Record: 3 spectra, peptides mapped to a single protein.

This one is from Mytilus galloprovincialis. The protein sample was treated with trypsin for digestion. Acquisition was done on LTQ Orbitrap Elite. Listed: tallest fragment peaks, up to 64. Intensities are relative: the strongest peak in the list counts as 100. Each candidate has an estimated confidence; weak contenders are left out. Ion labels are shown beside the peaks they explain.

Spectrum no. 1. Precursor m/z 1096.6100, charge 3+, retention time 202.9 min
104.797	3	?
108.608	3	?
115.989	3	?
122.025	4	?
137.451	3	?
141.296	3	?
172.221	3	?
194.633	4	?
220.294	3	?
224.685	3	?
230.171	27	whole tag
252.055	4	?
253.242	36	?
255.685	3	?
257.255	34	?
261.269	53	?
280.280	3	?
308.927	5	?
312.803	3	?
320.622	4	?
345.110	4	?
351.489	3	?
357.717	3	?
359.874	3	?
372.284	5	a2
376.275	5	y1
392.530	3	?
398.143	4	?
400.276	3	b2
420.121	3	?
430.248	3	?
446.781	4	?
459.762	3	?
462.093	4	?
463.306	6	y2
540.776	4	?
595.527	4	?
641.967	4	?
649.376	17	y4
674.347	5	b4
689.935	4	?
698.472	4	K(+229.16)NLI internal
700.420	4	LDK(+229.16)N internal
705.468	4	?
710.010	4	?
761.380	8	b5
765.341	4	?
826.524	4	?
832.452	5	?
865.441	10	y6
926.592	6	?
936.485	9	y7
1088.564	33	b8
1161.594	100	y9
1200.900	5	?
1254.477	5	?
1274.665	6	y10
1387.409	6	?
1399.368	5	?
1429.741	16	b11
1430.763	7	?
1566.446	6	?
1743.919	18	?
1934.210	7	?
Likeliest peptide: (+229.16)-GIC(+57.02)NSVLDILDK(+229.16)NLIPQATN(+0.98)GESK(+229.16)
Certainty: 0.98
Other candidates: none

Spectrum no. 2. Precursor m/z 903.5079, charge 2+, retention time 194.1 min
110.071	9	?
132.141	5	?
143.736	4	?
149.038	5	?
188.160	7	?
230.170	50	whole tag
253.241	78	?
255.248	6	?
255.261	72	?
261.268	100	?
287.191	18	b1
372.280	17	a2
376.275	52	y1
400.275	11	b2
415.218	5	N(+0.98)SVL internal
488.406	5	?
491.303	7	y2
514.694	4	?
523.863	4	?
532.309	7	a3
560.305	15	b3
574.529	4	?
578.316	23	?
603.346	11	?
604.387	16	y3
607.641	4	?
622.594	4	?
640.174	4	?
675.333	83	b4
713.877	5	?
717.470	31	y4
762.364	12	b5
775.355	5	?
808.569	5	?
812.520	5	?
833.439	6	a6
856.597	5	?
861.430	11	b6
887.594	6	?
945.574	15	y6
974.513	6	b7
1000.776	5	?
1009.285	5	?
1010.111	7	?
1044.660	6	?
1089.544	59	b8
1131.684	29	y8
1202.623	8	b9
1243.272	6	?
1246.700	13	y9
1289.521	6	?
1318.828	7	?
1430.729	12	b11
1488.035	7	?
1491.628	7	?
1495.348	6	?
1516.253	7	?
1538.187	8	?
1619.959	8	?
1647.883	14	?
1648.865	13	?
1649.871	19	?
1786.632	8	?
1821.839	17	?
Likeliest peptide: (+229.16)-GIC(+57.02)N(+0.98)SVLDILDK(+229.16)
Certainty: 0.99
Other candidates: none

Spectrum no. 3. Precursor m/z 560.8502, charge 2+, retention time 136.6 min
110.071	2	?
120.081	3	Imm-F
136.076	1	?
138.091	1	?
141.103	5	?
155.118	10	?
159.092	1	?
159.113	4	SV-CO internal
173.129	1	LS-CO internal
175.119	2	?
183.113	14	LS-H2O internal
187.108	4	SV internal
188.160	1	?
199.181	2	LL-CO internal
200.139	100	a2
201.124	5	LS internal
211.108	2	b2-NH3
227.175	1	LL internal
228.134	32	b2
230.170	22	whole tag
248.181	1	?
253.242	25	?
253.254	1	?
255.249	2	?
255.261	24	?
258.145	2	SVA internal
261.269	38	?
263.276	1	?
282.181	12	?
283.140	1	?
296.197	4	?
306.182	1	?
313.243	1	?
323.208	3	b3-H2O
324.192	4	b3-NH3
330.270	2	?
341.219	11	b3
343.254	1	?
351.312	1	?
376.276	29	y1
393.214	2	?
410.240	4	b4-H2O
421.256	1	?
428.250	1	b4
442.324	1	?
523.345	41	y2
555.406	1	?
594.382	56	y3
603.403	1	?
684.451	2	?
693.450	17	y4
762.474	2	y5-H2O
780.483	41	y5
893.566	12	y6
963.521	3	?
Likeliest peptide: NLLSVAFK(+229.16)
Certainty: 0.99
Other candidates: none

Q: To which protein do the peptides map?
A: 14-3-3 protein epsilon (MGAL_10B038779, A0A8B6GKK5).

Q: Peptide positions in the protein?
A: NLLSVAFK (197-204), GICNSVLDILDK (249-260), GICNSVLDILDKNLIPQATNGESK (249-272).

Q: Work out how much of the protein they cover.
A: Sequence coverage is 8% (32 of 410 residues).